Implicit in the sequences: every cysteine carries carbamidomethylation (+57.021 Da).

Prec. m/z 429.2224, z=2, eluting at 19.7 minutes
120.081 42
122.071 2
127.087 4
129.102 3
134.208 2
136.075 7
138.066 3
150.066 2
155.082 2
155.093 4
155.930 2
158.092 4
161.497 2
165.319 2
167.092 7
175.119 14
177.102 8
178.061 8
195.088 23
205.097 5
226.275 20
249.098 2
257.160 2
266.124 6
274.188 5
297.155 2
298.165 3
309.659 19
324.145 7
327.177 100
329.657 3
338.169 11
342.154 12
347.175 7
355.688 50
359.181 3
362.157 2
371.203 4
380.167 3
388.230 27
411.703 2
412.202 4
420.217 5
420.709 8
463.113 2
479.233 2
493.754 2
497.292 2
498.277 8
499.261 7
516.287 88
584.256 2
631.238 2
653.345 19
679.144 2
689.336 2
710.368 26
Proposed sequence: FGHQNVR
Reliability: 0.99
Modifications: none | Elemental formula: C37H56N14O10 | Theoretical neutral mass: 856.4304 Da | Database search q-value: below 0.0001 | From protein: Eukaryotic translation initiation factor 3 subunit B (CHLRE_03g190100v5, A8IRV6) | Observed mass: 856.430 Da | Order not fixed by the main ion series: none
Peaks accounted for: Imm-F 120.081 | y1-NH3 158.092 | internal GH-CO 167.092 | y1 175.119 | a2 177.102 | internal GH 195.088 | b2 205.097 | y2-NH3 257.160 | internal HQ 266.124 | y2 274.188 | b3-H2O 324.145 | y5++ 327.177 | b3 342.154 | y6-NH3++ 347.175 | y6++ 355.688 | y3-NH3 371.203 | internal HQN 380.167 | y3 388.230 | p-H2O++ 420.217 | p-NH3++ 420.709 | internal HQNV 479.233 | y4-H2O 498.277 | y4-NH3 499.261 | y4 516.287 | b5 584.256 | y5 653.345 | y6 710.368

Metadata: Organisms in this study: Synechocystis sp. PCC 6803 and Chlamydomonas reinhardtii. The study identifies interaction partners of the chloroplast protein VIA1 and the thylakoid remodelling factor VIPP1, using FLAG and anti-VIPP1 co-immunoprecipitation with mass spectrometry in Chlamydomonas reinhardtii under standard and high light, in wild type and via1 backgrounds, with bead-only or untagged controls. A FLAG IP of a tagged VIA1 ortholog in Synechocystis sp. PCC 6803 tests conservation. Recorded for this sample: extract: co-immunoprecipitation eluate, in-gel trypsin digest. The proteins were cleaved with trypsin. Peptides were fragmented with HCD.